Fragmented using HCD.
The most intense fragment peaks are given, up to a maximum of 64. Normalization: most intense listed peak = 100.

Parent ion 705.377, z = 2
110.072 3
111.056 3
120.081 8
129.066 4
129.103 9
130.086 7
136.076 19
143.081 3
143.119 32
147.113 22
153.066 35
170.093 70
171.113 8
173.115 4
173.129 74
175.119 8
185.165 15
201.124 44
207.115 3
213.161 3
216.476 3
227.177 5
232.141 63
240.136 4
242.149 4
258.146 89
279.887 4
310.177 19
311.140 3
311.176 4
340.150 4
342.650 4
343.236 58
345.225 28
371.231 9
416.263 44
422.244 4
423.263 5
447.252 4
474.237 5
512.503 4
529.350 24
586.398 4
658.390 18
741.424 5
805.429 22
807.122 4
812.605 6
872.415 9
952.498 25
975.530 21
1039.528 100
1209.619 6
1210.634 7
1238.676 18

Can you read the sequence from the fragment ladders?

Given a precursor m/z of 705.377 and a charge of 2+, the neutral mass equals 1408.739 Da.

Here is the y series, read from the C-terminus and starting from water plus a proton (19.018):
y1 175.119: +156.101 = R
y2 232.141: +57.022 = G
y3 345.225: +113.084 = L/I
y4 416.263: +71.038 = A
y5 529.350: +113.087 = L/I
y6 658.390: +129.040 = E
y7 805.429: +147.039 = M(+15.99)
y8 952.498: +147.069 = F
y9 1039.528: +87.030 = S
From the final y ion to the full peptide (MH+): 370.22 = a gap (residues unknown)

b series, reading in from the N-terminus, initial value a proton (1.007):
b2 201.124: +200.117 = a gap that could be L/I + S, or T + V
b3 258.146: +57.022 = G
b4 371.231: +113.085 = L/I

Result: {200.117}GLSFM[+15.9949]ELALGR, incomplete where a mass is shown. Each L may be isoleucine.

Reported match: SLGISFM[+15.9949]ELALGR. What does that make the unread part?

SL weighs 200.116, for the gap of 200.117.
Peptide mass: 1408.738 Da (calculated).

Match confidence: 99%
Marked peaks: {"120.081": "Imm-F", "143.119": "int LG-CO", "171.113": "int LG", "173.129": "a2", "175.119": "y1", "201.124": "b2", "232.141": "y2", "240.136": "b3-H2O", "242.149": "int ALG", "258.146": "b3", "343.236": "a4", "345.225": "y3", "371.231": "b4", "416.263": "y4", "529.350": "y5", "658.390": "y6", "741.424": "y7-CH4SO", "805.429": "y7", "952.498": "y8", "975.530": "y9-CH4SO", "1039.528": "y9"}